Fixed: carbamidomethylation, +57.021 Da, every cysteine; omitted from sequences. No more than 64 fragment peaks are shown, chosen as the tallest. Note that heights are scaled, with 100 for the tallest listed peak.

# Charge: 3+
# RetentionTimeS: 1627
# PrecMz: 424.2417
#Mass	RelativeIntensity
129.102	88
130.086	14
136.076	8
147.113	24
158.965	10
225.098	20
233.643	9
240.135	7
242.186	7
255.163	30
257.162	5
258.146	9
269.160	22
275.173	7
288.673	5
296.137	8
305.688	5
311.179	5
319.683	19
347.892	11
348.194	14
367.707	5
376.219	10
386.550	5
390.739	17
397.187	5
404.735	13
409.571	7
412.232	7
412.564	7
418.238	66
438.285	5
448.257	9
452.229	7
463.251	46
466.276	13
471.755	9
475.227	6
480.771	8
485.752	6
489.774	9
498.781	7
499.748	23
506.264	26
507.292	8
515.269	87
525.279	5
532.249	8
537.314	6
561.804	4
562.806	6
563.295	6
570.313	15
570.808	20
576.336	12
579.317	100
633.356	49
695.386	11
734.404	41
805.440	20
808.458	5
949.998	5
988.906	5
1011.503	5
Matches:
1. LKSHATGLSTQK (confidence 99%)
Calculated monoisotopic mass: 1269.7041 Da
Error: -0.7 ppm
Intensity explained: 80%
Backbone bonds with an ion: 11 of 11
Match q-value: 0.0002
Protein: Pre-mRNA-splicing factor sap114 (sap114, O13900)
Organism: Schizosaccharomyces pombe
Fragment assignments: 129.102 = y1-18 | 130.086 = y1-17 | 147.113 = y1 | 225.098 = SH internal | 233.643 = b4^2 | 242.186 = b2 | 257.162 = y2-18 | 258.146 = y2-17 | 269.160 = b5^2 | 275.173 = y2 | 288.673 = y5^2 | 296.137 = SHA internal | 319.683 = b6^2 | 348.194 = b7^2 | 367.707 = y7^2 | 376.219 = y3 | 386.550 = y11^3 | 404.735 = b8^2 | 418.238 = p-18^3 | 438.285 = a4 | 448.257 = b9^2 | 463.251 = y4 | 466.276 = b4 | 471.755 = y9^2 | 489.774 = b10-18^2 | 498.781 = b10^2 | 506.264 = y10-18^2 | 515.269 = y10^2 | 537.314 = b5 | 562.806 = b11^2 | 570.313 = y11-18^2 | 570.808 = y11-17^2 | 576.336 = y5 | 579.317 = y11^2 | 633.356 = y6 | 695.386 = b7 | 734.404 = y7 | 805.440 = y8 | 808.458 = b8

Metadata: Species: Schizosaccharomyces pombe. Tandem affinity purification of Cwf28-TAP complexes; DTT reduction, iodoacetamide alkylation, overnight trypsin digestion, C18 microtip cleanup; nanoLC C18 60-min gradient on Orbitrap Elite, DDA Top15 HCD; technical duplicates; MaxQuant iBAQ. Experimental condition: strain: h- cwf28-TAP::KanMX4; genotype: Cwf28 C-terminally TAP-tagged; material: tandem affinity purification eluate from cells; treatment: bait: Cwf28-TAP; medium: YE + 5S, 32 °C; extract: tandem affinity purification, tryptic digest. The protease here was trypsin. The peptide ions were fragmented by HCD; the mass spectrometer was LTQ Orbitrap Elite.